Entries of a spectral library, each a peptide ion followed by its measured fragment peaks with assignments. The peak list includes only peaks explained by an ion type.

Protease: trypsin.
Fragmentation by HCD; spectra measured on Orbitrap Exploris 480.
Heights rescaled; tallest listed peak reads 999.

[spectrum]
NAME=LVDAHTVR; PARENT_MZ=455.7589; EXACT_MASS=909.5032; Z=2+
m/z | Abundance | assignment
110.071 | 140 | immonium H
175.119 | 152 | y1
185.164 | 699 | a2
209.103 | 52 | internal AH
213.159 | 163 | b2
256.651 | 55 | y4^2
292.169 | 65 | y5^2
324.130 | 56 | internal DAH
328.187 | 102 | b3
349.681 | 158 | y6^2
375.235 | 112 | y3
512.293 | 164 | y4
583.332 | 217 | y5
680.342 | 39 | y6-18
681.327 | 38 | y6-17
698.357 | 999 | y6
797.425 | 175 | y7
Probability: 99%

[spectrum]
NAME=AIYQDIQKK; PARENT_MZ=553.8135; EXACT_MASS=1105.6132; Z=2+
m/z | Abundance | assignment
101.071 | 93 | immonium Q
129.102 | 249 | y1-18
130.086 | 81 | y1-17
136.076 | 485 | immonium Y
147.113 | 186 | y1
157.133 | 999 | a2
185.128 | 354 | b2
275.208 | 84 | y2
292.129 | 78 | internal YQ
403.266 | 48 | y3
407.154 | 65 | internal YQD
461.752 | 249 | y7^2
516.351 | 82 | y4
591.279 | 39 | b5
631.377 | 227 | y5
741.419 | 40 | y6-18
742.409 | 114 | y6-17
759.437 | 217 | y6
905.466 | 41 | y7-17
922.498 | 639 | y7
Probability: 99%

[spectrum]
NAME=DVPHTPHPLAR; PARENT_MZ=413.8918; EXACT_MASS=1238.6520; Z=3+
m/z | Abundance | assignment
110.071 | 259 | immonium H
157.133 | 121 | internal LA-28
175.119 | 120 | y1
185.128 | 90 | internal LA
187.107 | 999 | a2
207.125 | 59 | internal PH-28
215.102 | 91 | b2
228.650 | 215 | y4^2
235.118 | 572 | internal PH
239.113 | 121 | internal HT
246.156 | 52 | y2
336.167 | 103 | internal PHT
342.523 | 53 | y9^3
359.240 | 65 | y3
455.755 | 90 | y8-18^2
456.296 | 266 | y4
464.756 | 50 | y8^2
504.280 | 121 | y9-18^2
513.285 | 96 | y9^2
570.279 | 54 | internal PHTPH
690.403 | 392 | y6
773.442 | 73 | y7-18
791.450 | 206 | y7
Probability: 99%